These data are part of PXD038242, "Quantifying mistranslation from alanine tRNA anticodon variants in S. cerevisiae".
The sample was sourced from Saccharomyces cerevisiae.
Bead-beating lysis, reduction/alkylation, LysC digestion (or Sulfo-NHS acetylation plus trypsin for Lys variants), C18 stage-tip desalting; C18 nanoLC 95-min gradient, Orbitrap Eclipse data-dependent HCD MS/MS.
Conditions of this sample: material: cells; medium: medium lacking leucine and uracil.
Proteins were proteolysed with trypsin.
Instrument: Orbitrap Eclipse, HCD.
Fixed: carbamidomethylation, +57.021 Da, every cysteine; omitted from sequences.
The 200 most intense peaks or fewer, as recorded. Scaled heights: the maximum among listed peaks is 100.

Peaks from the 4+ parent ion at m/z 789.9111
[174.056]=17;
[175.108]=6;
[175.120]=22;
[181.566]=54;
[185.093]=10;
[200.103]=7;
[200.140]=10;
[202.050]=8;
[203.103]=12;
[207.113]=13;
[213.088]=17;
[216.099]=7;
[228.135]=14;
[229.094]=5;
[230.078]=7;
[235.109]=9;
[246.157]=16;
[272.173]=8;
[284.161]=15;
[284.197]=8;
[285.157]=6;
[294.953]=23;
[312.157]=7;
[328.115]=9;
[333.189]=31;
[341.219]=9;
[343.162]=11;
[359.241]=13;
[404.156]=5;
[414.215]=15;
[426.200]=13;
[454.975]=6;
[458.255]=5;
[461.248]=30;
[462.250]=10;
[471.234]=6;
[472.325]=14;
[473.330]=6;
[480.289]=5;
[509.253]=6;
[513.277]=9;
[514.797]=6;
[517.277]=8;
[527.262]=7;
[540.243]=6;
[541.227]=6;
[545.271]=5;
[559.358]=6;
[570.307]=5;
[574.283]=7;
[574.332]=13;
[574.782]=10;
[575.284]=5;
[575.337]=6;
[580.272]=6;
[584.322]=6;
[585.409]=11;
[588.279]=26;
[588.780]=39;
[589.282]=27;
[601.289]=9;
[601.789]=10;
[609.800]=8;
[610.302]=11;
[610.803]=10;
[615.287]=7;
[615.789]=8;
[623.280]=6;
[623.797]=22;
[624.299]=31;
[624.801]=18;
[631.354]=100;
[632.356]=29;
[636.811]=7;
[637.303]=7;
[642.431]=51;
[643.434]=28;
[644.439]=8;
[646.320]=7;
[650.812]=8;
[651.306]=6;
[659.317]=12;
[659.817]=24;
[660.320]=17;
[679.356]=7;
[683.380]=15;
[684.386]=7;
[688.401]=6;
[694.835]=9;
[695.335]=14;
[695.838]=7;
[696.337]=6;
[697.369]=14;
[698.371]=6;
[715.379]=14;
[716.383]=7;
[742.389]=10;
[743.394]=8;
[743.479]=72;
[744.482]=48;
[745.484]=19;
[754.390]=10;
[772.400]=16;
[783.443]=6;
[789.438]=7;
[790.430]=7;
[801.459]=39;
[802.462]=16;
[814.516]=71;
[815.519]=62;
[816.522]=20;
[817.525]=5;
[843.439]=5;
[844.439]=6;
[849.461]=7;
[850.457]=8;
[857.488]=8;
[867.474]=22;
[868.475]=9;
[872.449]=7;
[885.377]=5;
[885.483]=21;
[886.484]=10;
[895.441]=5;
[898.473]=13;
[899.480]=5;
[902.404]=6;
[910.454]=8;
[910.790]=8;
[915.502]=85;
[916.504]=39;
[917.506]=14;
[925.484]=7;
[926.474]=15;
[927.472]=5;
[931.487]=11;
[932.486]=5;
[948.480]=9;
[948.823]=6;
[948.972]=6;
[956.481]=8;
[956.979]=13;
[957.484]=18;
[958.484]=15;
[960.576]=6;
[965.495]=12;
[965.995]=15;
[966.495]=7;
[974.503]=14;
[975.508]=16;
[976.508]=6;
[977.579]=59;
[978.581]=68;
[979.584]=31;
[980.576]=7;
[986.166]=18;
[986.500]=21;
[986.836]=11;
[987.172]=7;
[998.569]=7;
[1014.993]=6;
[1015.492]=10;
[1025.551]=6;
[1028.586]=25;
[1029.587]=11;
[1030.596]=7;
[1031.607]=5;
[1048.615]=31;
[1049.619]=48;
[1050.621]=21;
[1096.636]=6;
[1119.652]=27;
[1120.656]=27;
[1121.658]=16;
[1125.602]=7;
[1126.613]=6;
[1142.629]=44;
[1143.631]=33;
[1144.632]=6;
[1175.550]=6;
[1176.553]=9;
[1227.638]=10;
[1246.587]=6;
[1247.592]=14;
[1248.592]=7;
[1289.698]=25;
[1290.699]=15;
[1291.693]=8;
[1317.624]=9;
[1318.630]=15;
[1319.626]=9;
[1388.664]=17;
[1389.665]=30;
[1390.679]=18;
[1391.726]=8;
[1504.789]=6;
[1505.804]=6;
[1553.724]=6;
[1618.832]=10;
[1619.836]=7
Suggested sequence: TTVGWK(ac)GLINDPDVNNTFNINK(ac)GLQSAR
P(correct): 90%
Calculated mass: 3155.6000 Da; Error: +4.8 ppm; Matched intensity: 37%; Bond coverage: 20 of 27; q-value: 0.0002; Source protein: Phospho-2-dehydro-3-deoxyheptonate aldolase, tyrosine-inhibited (ARO4, P32449); Position in protein: 115-142; Species: Saccharomyces cerevisiae
Ion assignments: 175.11: a2+, 175.12: y1+, 185.09: b2-H2O+, 203.10: b2+, 246.16: y2+, 284.16: b3-H2O+, 284.20: internal-GLI, 312.16: internal-PDV, 328.12: internal-DPD, 333.19: y3+, 341.22: internal-K(ac)GL, 343.16: internal-IND, 414.22: internal-GWK(ac), 426.20: internal-PDVN, 458.26: y8++, 461.25: y4+, 462.25: y4+ M+1, 471.23: internal-GWK(ac)G, 514.80: y9++, 517.28: a5+, 527.26: b5-H2O+, 540.24: internal-PDVNN, 545.27: b5+, 574.33: y5+, 575.34: y5+ M+1, 631.35: y6+, 632.36: y6+ M+1, 697.37: b6-H2O+, 698.37: b6-H2O+ M+1, 715.38: b6+, 716.38: b6+ M+1, 754.39: b7-H2O+, 772.40: b7+, 783.44: y7-H2O+, 801.46: y7+, 802.46: y7+ M+1, 850.46: y15-H2O++, 857.49: a8+, 867.47: b8-H2O+, 868.48: b8-H2O+ M+1, 885.48: b8+, 886.48: b8+ M+1, 898.47: y8-NH3+, 899.48: y8-NH3+ M+1, 915.50: y8+, 916.50: y8+ M+1, 917.51: y8+ M+2, 956.48: y17-H2O++, 956.98: y17-NH3++, 957.48: y17-NH3++ M+1, 965.50: y17++, 966.00: y17++ M+1, 966.50: y17++ M+2, 998.57: b9+, 1028.59: y9+, 1029.59: y9+ M+1, 1030.60: y9+ M+2, 1031.61: y9+ M+3, 1125.60: y10-NH3+, 1126.61: y10-NH3+ M+1, 1142.63: y10+, 1143.63: y10+ M+1, 1144.63: y10+ M+2, 1227.64: b11+, 1289.70: y11+, 1290.70: y11+ M+1, 1291.69: y11+ M+2, 1504.79: y13+, 1505.80: y13+ M+1, 1618.83: y14+, 1619.84: y14+ M+1